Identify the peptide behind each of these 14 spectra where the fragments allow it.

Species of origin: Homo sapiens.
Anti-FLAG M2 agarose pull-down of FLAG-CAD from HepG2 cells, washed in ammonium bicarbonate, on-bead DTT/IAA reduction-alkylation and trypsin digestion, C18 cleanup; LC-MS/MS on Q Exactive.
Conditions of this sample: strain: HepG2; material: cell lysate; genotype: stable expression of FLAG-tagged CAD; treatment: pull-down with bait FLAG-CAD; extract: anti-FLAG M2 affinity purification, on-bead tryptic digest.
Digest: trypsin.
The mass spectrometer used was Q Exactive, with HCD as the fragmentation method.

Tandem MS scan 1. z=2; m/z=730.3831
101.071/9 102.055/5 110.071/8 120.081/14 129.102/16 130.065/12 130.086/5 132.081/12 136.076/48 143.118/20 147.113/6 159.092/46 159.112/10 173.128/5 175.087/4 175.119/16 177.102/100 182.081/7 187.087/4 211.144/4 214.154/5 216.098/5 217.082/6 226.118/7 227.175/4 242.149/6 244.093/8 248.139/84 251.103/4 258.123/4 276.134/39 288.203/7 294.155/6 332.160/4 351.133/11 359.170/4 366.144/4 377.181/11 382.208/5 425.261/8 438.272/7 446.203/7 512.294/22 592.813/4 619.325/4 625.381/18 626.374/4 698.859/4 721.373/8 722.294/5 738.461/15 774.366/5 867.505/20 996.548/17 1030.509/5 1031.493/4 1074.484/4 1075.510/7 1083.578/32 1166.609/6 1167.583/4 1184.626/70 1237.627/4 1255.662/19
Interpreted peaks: 102.055 immonium E; 110.071 immonium H; 120.081 immonium F; 175.119 y1; 177.102 a1; 217.082 SE internal; 227.175 LL internal; 248.139 a2; 258.123 b2-H2O; 276.134 b2; 288.203 y2; 359.170 b3-H2O; 377.181 b3; 425.261 y3; 446.203 b4-H2O; 512.294 y4; 592.813 y10 2+; 619.325 y11-H2O 2+; 625.381 y5; 721.373 precursor-H2O 2+; 722.294 b6; 738.461 y6; 867.505 y7; 996.548 y8; 1083.578 y9; 1166.609 y10-H2O; 1184.626 y10; 1255.662 y11
Possible sequences: {"(+57.02)-FATSEELLSHLR": 0.65}
Observed mass: 1458.752 Da

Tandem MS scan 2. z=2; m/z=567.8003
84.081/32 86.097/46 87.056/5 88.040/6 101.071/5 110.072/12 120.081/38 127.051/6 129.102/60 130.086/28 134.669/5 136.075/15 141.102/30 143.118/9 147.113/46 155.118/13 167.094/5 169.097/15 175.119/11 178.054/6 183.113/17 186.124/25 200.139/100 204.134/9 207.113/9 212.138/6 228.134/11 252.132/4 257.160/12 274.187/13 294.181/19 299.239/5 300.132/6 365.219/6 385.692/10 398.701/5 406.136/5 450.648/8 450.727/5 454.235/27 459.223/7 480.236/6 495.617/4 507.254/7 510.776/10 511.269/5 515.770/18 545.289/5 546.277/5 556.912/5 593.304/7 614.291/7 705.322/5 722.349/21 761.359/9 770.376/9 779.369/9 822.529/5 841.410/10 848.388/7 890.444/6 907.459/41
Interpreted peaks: 84.081 immonium K-NH3; 86.097 immonium L/I; 87.056 a1; 120.081 immonium F; 129.102 y1-H2O; 130.086 y1-NH3; 147.113 y1; 200.139 a2; 228.134 b2; 294.181 y2; 300.132 NNA internal; 365.219 y3; 385.692 b6 2+; 454.235 y7 2+; 510.776 y8 2+; 593.304 y5; 705.322 y6-NH3; 722.349 y6; 770.376 b6; 841.410 b7; 890.444 y7-NH3; 907.459 y7
Possible sequences: {"NIK(+57.02)ENNAFK": 0.45, "NIKE(+57.02)NNAFK": 0.30}
Too few site-determining ions to place the modification firmly.
Observed mass: 1133.586 Da

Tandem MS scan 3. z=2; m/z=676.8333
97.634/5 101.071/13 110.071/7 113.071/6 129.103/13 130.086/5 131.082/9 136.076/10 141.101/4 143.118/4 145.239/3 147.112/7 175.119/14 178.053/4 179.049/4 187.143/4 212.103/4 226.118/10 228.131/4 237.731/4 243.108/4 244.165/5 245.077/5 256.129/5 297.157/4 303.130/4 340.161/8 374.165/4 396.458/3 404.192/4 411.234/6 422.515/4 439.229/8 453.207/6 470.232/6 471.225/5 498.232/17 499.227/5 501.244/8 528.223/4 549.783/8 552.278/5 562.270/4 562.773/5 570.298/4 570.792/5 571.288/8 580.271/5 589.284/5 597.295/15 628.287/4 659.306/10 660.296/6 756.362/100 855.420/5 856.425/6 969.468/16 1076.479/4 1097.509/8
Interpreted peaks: 101.071 immonium Q; 131.082 a1; 175.119 y1; 212.103 PGG internal; 226.118 PQ internal; 228.131 a2; 243.108 QN internal; 256.129 b2; 340.161 PQN internal; 404.192 y4; 439.229 PQNV internal; 470.232 a4; 498.232 b4; 501.244 y5; 580.271 b5-NH3; 589.284 y12-NH3 2+; 597.295 b5; 659.306 y7; 756.362 y8; 855.420 y9; 969.468 y10
Possible sequences: {"(+57.02)-TPQNVPASPGGDR": 0.70}
Observed mass: 1351.652 Da

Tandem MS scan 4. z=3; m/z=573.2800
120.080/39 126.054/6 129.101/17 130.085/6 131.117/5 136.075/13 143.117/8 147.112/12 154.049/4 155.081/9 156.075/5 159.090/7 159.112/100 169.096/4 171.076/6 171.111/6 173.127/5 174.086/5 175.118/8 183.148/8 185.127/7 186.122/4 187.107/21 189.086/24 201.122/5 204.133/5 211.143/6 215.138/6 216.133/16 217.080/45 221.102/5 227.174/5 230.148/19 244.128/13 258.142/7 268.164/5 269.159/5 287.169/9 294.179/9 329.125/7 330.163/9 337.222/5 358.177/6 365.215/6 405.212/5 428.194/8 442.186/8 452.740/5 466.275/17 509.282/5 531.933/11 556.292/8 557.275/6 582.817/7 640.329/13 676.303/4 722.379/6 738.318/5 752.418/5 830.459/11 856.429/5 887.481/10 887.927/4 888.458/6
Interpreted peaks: 120.080 immonium F; 129.101 a1; 136.075 immonium Y; 175.118 y1; 557.275 y5
Possible sequences: {"(+57.02)-VPGLYYFTYHASSR": 0.20, "MKSRHLLDMDEQSK": 0.20}
Observed mass: 1716.818 Da

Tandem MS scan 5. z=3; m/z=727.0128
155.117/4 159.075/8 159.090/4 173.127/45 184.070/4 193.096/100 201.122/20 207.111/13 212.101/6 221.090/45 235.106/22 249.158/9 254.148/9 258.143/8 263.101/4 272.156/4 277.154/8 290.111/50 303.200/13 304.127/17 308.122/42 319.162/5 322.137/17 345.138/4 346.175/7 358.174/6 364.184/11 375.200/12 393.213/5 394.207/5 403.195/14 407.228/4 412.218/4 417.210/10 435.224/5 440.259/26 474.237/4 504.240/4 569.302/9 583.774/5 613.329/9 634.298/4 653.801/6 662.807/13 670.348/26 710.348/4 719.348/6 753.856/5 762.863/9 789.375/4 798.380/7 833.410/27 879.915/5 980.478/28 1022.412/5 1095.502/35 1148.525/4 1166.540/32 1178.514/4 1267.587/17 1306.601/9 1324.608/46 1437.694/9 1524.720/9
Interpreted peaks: 159.075 AS internal; 173.127 SL-CO internal; 193.096 a2; 201.122 SL internal; 207.111 YA-CO internal; 221.090 b2; 235.106 YA internal; 249.158 LY-CO internal; 254.148 ASL-H2O internal; 258.143 SLG internal; 263.101 DF internal; 272.156 ASL internal; 277.154 LY internal; 290.111 b3-H2O; 303.200 y3; 304.127 YAS-H2O internal; 308.122 b3; 322.137 YAS internal; 345.138 GTAD internal; 346.175 YSL-H2O internal; 364.184 YSL internal; 403.195 b4-H2O; 417.210 y7 2+; 435.224 SLYA internal; 440.259 y4; 569.302 y5; 583.774 y10 2+; 634.298 y11 2+; 653.801 y12-H2O 2+; 662.807 y12 2+; 670.348 y6; 710.348 y13-H2O 2+; 719.348 y13 2+; 753.856 y14-H2O 2+; 762.863 y14 2+; 789.375 y15-H2O 2+; 798.380 y15 2+; 833.410 y7; 879.915 y16 2+; 980.478 y8; 1095.502 y9; 1148.525 y10-H2O; 1166.540 y10; 1267.587 y11; 1306.601 y12-H2O; 1324.608 y12; 1437.694 y13; 1524.720 y14
Possible sequences: {"GYSLYASLGTADFYTEHGVK": 0.99}
Modifications: none | Observed mass: 2178.017 Da | Order not fixed by the main ion series: G1-Y2, G18-K20

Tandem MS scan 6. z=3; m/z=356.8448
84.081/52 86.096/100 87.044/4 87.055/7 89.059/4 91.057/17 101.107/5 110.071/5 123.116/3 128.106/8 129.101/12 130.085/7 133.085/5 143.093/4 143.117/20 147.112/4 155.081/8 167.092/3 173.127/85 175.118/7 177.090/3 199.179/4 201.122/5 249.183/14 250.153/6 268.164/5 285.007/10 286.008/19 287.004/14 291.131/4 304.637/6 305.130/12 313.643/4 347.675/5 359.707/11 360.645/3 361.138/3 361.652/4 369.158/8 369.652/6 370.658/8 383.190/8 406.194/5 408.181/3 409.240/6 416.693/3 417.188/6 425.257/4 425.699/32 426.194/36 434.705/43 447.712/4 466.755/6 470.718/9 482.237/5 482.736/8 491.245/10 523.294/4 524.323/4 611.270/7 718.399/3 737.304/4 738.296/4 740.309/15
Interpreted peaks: -
Possible sequences: unassigned
Observed mass: 1067.513 Da

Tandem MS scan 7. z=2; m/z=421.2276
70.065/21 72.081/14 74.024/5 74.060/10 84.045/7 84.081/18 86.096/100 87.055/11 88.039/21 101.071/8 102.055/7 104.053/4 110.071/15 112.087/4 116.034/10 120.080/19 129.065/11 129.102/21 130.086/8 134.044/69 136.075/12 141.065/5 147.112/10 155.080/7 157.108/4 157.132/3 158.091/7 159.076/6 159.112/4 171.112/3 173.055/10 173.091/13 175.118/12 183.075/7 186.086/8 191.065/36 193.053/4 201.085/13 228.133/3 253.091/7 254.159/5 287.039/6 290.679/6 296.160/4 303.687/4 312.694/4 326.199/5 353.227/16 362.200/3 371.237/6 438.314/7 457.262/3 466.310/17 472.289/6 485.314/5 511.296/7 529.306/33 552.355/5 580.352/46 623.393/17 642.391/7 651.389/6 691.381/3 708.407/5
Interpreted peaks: 70.065 immonium P; 72.081 immonium V; 86.096 immonium L/I; 87.055 immonium N; 88.039 immonium D; 101.071 AG-CO internal; 112.087 immonium R-NH3; 116.034 y1-H2O; 129.065 AG internal; 134.044 y1; 158.091 NA-CO internal; 173.055 y2-H2O; 186.086 NA internal; 191.065 y2; 228.133 IN internal; 254.159 b2; 290.679 b5 2+; 326.199 b6 2+; 353.227 b3; 438.314 a4; 466.310 b4; 552.355 a5; 580.352 b5; 623.393 a6; 651.389 b6; 691.381 b7-NH3; 708.407 b7
Possible sequences: {"RPVINAGD": 0.99}
Modifications: none | Observed mass: 840.441 Da | Order not fixed by the main ion series: R1-P2

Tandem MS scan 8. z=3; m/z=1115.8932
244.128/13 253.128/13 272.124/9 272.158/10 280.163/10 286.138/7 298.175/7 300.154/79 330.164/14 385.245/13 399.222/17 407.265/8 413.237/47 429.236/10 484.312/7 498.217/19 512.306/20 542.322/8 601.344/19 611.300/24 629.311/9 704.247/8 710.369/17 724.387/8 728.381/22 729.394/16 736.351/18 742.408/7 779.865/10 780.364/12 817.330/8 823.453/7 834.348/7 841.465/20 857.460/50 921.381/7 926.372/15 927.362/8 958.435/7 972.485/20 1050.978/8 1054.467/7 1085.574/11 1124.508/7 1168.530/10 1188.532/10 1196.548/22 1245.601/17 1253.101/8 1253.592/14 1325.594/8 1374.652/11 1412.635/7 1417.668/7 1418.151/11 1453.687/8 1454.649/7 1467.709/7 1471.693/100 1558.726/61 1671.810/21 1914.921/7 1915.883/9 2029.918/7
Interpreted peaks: 272.158 a3; 280.163 LSP-H2O internal; 286.138 LDG internal; 298.175 LSP internal; 300.154 b3; 330.164 SEL internal; 385.245 a4; 407.265 y3; 413.237 b4; 429.236 y7 2+; 484.312 a5; 512.306 b5; 601.344 y4; 710.369 b7-H2O; 728.381 b7; 729.394 y5; 736.351 y12 2+; 779.865 y13 2+; 780.364 y13 2+ M+1; 823.453 b8-H2O; 841.465 b8; 857.460 y7; 972.485 y8; 1050.978 y18 2+; 1085.574 y9; 1124.508 y19 2+; 1196.548 y21 2+; 1245.601 y10; 1253.101 y22 2+; 1253.592 y22 2+ M+1; 1374.652 y11; 1417.668 y25 2+; 1453.687 y12-H2O; 1454.649 y12-NH3; 1471.693 y12; 1558.726 y13; 1671.810 y14; 1914.921 y16; 2029.918 y17
Possible sequences: {"ADIIVSELLGSFADNELSPEC(+57.02)LDGAQH(+57.02)FLK": 0.90}
Modifications: carbamidomethylation on C21 and carbamidomethylation on H27 | Observed mass: 3344.658 Da | Order not fixed by the main ion series: A1-I3, S6-E7, G10-S11, N15-E16, G24-A25, F28-K30

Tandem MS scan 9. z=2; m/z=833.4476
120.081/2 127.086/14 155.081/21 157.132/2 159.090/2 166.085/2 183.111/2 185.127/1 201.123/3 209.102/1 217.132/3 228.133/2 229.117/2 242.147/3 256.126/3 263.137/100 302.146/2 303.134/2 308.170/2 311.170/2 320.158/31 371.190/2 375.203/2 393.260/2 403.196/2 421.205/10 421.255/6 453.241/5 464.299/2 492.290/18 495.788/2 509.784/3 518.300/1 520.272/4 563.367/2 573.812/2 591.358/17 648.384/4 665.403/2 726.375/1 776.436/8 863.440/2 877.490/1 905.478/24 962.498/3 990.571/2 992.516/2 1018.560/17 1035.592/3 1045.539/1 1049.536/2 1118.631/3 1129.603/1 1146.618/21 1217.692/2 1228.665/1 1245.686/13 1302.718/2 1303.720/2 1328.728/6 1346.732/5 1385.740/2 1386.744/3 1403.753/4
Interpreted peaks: 120.081 immonium F; 127.086 GP-CO internal; 155.081 GP internal; 157.132 a2; 166.085 y1; 183.111 VT-H2O internal; 185.127 b2; 201.123 VT internal; 209.102 HA internal; 228.133 QV internal; 242.147 LQ internal; 256.126 TGP internal; 263.137 y2; 302.146 y3-H2O; 308.170 VHA internal; 320.158 y3; 371.190 QEL internal; 393.260 a4; 403.196 y4-H2O; 421.205 y4; 421.255 b4; 453.241 b9 2+; 492.290 b5; 509.784 b10 2+; 520.272 y5; 563.367 a6; 573.812 b11 2+; 591.358 b6; 648.384 b7; 776.436 b8; 905.478 b9; 990.571 a10; 1018.560 b10; 1118.631 a11; 1146.618 b11; 1217.692 a12; 1228.665 b12-NH3; 1245.686 b12; 1328.728 b13-H2O; 1346.732 b13; 1385.740 b14-H2O; 1386.744 b14-H2O M+1; 1403.753 b14
Possible sequences: {"AIVHAVGQELQVTGPF": 0.99}
Modifications: none | Observed mass: 1664.881 Da | Order not fixed by the main ion series: A1-I2, V3-H4

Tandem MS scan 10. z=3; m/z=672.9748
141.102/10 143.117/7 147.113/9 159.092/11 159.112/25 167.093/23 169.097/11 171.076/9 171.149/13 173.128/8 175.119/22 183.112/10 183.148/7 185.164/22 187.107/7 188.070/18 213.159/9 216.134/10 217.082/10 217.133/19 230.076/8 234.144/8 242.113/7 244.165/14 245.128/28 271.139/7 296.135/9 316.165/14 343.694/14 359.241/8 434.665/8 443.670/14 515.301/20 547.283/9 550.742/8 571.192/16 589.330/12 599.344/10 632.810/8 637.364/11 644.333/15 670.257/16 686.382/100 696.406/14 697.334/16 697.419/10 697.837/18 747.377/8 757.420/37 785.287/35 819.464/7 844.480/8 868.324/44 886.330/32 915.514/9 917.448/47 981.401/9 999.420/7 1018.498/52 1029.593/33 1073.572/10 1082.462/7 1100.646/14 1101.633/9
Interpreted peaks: 141.102 AP-CO internal; 167.093 a1; 169.097 AP internal; 175.119 y1; 217.082 TD internal; 296.135 b2; 343.694 y6 2+; 359.241 y3; 434.665 b7-H2O 2+; 443.670 b7 2+; 550.742 b9 2+; 571.192 b4; 589.330 y5; 670.257 b5; 686.382 y6; 757.420 y7; 785.287 b6; 868.324 b7-H2O; 886.330 b7; 917.448 y8; 981.401 b8-H2O; 999.420 b8; 1018.498 y9; 1082.462 b9-H2O
Possible sequences: {"H(+57.02)TDC(+57.02)VDTITC(+57.02)APTEAIR": 0.60, "(+57.02)-HTDC(+57.02)VDTITC(+57.02)APTEAIR": 0.10}
Too few site-determining ions to place the modification firmly.
Observed mass: 2015.903 Da

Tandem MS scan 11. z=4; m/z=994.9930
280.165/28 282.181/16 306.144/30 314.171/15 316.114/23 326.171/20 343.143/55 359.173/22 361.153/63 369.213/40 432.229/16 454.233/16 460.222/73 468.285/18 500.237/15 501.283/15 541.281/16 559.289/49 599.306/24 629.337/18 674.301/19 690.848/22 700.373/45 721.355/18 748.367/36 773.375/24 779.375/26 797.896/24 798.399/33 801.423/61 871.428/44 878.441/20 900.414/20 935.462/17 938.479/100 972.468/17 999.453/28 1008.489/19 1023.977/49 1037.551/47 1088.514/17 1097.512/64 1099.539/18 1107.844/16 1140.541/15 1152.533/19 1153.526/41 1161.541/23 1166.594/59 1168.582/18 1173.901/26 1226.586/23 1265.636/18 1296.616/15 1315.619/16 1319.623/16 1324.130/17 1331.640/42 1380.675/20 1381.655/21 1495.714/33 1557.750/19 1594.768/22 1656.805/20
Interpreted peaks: 690.848 y12 2+; 748.367 y13 2+; 797.896 y14 2+; 798.399 y14 2+ M+1; 1008.489 y17-H2O 2+; 1265.636 y22 2+; 1380.675 y12; 1495.714 y13; 1557.750 y27 2+; 1594.768 y14
Possible sequences: {"MDLTVNGEQLDLDPGQTLIYYVDEKAPEFSM(+15.99)QGLK picked at isotope +3": 0.35, "MDLTVN(+0.98)GEQLDLDPGQTLIYYVDEKAPEFSM(+15.99)QGLK picked at isotope +2": 0.25}
Deamidation and a 13C precursor both add about 1 Da.
Observed mass: 3975.943 Da (M+3 peak)

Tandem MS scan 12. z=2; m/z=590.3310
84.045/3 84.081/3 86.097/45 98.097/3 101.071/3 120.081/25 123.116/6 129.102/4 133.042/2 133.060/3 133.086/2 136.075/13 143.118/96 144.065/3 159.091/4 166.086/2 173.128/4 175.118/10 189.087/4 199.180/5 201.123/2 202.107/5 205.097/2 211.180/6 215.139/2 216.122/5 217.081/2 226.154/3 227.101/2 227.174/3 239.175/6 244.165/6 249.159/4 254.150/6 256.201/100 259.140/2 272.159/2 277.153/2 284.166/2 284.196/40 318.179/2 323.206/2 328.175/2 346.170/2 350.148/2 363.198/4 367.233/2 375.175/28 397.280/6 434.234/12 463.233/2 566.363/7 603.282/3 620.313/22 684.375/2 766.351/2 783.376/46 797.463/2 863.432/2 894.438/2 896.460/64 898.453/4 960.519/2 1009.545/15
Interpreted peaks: 86.097 immonium L/I; 136.075 immonium Y; 143.118 a1; 159.091 immonium W; 175.118 y1; 189.087 ST internal; 199.180 LI-CO internal; 227.174 LI internal; 249.159 IY-CO internal; 256.201 a2; 259.140 y2-NH3; 277.153 IY internal; 284.196 b2; 346.170 y3-NH3; 350.148 YW internal; 363.198 y3; 397.280 b3; 434.234 y4; 463.233 IYW internal; 603.282 y5-NH3; 620.313 y5; 766.351 y6-NH3; 783.376 y6; 896.460 y7; 1009.545 y8
Possible sequences: {"(+57.02)-LLIYWASTR": 0.85}
Modifications: carbamidomethylation on the N-terminus | Observed mass: 1178.647 Da | Order not fixed by the main ion series: S7-T8

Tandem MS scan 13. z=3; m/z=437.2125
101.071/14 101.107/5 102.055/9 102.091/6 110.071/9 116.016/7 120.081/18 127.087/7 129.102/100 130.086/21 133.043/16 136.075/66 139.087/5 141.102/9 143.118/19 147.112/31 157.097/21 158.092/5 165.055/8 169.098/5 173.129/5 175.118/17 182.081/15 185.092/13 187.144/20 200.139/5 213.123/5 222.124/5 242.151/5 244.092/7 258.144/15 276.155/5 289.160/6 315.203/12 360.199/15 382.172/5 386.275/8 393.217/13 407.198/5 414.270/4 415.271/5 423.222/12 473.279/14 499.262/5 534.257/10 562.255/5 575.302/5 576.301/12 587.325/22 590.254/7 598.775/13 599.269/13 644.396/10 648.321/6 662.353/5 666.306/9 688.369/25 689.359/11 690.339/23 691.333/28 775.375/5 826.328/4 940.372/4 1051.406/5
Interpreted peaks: 101.071 immonium Q; 101.107 immonium K; 102.055 immonium E; 120.081 immonium F; 129.102 y1-H2O; 130.086 y1-NH3; 133.043 immonium C(cam); 147.112 y1; 258.144 y2-H2O; 276.155 y2; 423.222 y3; 534.257 y4-NH3; 590.254 y9-NH3 2+; 598.775 y9 2+; 666.306 y5; 826.328 y6; 940.372 y7; 1051.406 y8-NH3
Possible sequences: {"IKQNC(+57.02)DQFEK": 0.99}
Modifications: carbamidomethylation on C5 | Observed mass: 1308.616 Da | Order not fixed by the main ion series: K2-Q3, D6-Q7

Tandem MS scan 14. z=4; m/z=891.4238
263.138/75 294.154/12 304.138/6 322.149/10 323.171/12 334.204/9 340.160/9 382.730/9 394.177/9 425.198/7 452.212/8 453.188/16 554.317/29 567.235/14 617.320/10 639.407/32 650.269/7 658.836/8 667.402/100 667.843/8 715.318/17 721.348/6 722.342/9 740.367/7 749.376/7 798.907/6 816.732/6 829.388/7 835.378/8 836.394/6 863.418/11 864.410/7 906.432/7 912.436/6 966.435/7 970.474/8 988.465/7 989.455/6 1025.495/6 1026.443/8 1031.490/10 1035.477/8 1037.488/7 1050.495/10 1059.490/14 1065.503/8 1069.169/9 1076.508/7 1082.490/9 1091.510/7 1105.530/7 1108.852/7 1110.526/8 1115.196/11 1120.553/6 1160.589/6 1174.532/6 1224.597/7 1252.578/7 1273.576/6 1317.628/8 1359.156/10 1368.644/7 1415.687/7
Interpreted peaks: 263.138 y2; 304.138 PSH-H2O internal; 322.149 PSH internal; 323.171 PPQ internal; 334.204 b5 2+; 382.730 b6 2+; 394.177 y3; 452.212 PPQE internal; 453.188 HEW internal; 554.317 b4; 567.235 PPQED internal; 617.320 b10 2+; 639.407 a5; 658.836 b11-H2O 2+; 667.402 b5; 667.843 b11 2+; 715.318 y6; 740.367 b12-H2O 2+; 749.376 b12 2+; 798.907 b13 2+; 816.732 b20 3+; 912.436 b22 3+; 970.474 b16 2+; 1224.597 b20 2+; 1317.628 b21 2+; 1359.156 b22-H2O 2+; 1415.687 b23-H2O 2+
Possible sequences: {"RIFHLPPQEDTYVEVDLEHEWTIPSHMPF": 0.99}
Modifications: none | Observed mass: 3561.666 Da | Order not fixed by the main ion series: R1-H4, P7-D10, E14-D16, L17-E20, P24-H26, P28-F29